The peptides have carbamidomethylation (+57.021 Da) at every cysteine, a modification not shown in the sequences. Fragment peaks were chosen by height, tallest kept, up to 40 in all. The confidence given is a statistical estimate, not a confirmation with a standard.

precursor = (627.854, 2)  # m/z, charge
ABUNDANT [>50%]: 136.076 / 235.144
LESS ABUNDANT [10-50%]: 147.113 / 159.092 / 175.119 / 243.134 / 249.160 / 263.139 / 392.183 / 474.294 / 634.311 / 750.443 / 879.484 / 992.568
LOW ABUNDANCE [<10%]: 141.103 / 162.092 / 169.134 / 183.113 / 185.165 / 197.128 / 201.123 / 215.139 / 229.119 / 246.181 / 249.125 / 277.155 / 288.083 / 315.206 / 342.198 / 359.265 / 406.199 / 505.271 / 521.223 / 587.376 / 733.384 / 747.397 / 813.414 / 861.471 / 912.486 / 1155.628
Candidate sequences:
1. VYLEYIDLVK (99%)
Chemical formula: C61H95N11O17 | Calculated monoisotopic mass: 1253.6907 Da | Intensity explained: 82% | Bond coverage: 9 of 9 | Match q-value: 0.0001 | From protein: RRM domain-containing protein (A0A8R2ANX3) | Residues: 269-278 | Species: Bombyx mori | Neutral mass: 1253.693 Da | Stretches of unproven order: none
Marked peaks:
mz,ion
136.076,imm. Y
147.113,y1+
201.123,int. ID-CO
215.139,int. LE-CO
229.119,int. ID
235.144,a2+
243.134,int. LE
246.181,y2+
249.160,int. YL-CO
263.139,b2+
277.155,int. YL
359.265,y3+
392.183,int. YID
406.199,int. YLE
474.294,y4+
505.271,b4+
521.223,int. EYID
587.376,y5+
750.443,y6+
861.471,y7-H2O+
879.484,y7+
992.568,y8+
1155.628,y9+

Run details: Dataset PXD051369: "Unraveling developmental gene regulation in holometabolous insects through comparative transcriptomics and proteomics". The sample comes from Bombyx mori. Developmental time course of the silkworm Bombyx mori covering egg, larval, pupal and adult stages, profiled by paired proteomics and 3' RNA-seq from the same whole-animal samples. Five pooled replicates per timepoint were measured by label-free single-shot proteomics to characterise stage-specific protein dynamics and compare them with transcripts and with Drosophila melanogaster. The protein sample was treated with trypsin for digestion. Acquired on Orbitrap Exploris 480 with HCD.